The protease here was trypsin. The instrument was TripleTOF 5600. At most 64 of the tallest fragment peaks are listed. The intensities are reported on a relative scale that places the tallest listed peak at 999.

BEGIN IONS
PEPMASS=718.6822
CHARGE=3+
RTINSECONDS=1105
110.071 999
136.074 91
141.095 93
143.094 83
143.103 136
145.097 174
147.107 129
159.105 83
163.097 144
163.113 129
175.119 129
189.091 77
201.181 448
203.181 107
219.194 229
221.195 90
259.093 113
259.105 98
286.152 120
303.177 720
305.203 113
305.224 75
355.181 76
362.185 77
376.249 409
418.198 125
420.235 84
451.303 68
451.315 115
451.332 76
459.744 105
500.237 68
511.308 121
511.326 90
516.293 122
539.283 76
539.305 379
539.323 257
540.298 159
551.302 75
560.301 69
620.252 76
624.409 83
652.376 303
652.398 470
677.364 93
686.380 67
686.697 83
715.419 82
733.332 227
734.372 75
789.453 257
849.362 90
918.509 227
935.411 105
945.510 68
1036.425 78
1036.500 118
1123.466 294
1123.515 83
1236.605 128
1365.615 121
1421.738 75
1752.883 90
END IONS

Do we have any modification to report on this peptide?
Yes, report an iTRAQ 8-plex tag on the N-terminus.

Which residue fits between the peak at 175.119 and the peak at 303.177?
Measured gap 128.058 versus residue mass 128.059: a match to glutamine (Q).

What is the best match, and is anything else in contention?
* [iTRAQ8plex]-AYIHELSTSDISDDQR	confident

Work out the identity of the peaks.
175.119 y1; 303.177 y2; 418.198 y3; 620.252 y5; 935.411 y8; 1123.466 y10; 1365.615 y12; 376.249 b1; 539.305 b2; 652.398 b3; 789.453 b4; 918.509 b5; 516.293 b6 2+; 1421.738 b10; 286.152 y2-NH3; 511.326 a2; 624.409 a3; 110.071 H immonium; 136.074 Y immonium

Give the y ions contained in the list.
y1, y2, y3, y5, y8, y10 and y12.

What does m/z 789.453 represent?
The peak at m/z 789.453 is b4: the first 4 residues (AYIH), charge 1+.